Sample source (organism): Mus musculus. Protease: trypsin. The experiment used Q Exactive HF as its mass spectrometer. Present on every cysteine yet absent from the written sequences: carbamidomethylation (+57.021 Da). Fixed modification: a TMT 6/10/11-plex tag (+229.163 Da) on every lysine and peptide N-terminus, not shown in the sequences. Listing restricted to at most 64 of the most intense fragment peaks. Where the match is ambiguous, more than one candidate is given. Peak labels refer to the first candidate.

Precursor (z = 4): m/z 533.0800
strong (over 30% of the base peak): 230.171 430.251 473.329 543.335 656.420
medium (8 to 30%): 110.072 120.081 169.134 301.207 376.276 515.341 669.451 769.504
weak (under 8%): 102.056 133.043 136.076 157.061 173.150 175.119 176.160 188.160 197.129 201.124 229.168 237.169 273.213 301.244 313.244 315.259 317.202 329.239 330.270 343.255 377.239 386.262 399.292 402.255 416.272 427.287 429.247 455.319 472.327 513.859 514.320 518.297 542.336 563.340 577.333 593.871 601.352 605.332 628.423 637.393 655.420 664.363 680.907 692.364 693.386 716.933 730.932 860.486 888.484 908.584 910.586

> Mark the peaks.
Imm-E at 102.056, Imm-C(cam) at 133.043, int(PV-CO) at 169.134, int(PV) at 197.129, int(LS) at 201.124, tag ion at 230.171, y2++ at 237.169, a1 at 273.213, b1 at 301.207, y1 at 376.276, a2 at 402.255, b2 at 430.251, y2-H2O at 455.319, y2 at 473.329, y5++ at 513.859, a3 at 515.341, int(CK) at 518.297, b3 at 543.335, y6++ at 593.871, int(SCK) at 605.332, a4 at 628.423, y7++ at 637.393, b4 at 656.420, y4 at 669.451, y8++ at 680.907, int(SSCK) at 692.364, b9++ at 730.932, b5 at 769.504

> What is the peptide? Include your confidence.
AEILLSSCKPVPK (secure, 99%)